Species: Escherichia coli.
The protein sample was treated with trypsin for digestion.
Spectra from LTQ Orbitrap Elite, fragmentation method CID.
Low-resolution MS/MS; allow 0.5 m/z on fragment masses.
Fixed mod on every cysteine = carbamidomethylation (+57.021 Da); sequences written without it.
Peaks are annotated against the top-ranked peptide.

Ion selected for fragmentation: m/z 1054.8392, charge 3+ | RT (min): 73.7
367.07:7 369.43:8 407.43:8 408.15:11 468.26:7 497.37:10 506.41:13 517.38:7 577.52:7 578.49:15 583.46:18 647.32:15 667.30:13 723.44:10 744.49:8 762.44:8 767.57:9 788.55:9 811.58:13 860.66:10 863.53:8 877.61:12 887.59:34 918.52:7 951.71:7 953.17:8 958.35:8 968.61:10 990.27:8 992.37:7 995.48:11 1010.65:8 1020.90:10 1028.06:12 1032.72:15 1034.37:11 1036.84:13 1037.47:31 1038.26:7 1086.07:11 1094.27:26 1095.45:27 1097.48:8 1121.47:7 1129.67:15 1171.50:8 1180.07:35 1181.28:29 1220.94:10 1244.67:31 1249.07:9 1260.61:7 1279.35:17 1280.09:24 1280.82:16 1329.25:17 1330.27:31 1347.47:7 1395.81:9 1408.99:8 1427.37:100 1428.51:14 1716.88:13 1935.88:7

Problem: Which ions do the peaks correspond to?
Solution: 1427.37 (y26^2+) | 1180.07 (y21^2+) | 887.59 (b9-H2O) | 1094.27 (y19^2+) | 1279.35 (y23^2+) | 1329.25 (y24^2+) | 1129.67 (y20^2+) | 1032.72 (y9) | 647.32 (y6) | 506.41 (b5) | 1716.88 (b16) | 877.61 (a9) | 788.55 (y14^2+) | 407.43 (b4) | 762.44 (y7) | 577.52 (a6) | 918.52 (y8)

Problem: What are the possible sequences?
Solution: VPLPVVAQTAPEQQEENNADNRDNGGM(ox)PR - firm

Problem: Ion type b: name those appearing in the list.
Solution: b4, b5 and b16.

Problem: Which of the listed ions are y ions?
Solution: y6, y7, y8, y9, y14, y19, y20, y21, y23, y24 and y26.

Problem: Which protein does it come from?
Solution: Ribonuclease E (rne, P21513), residues 768 to 796.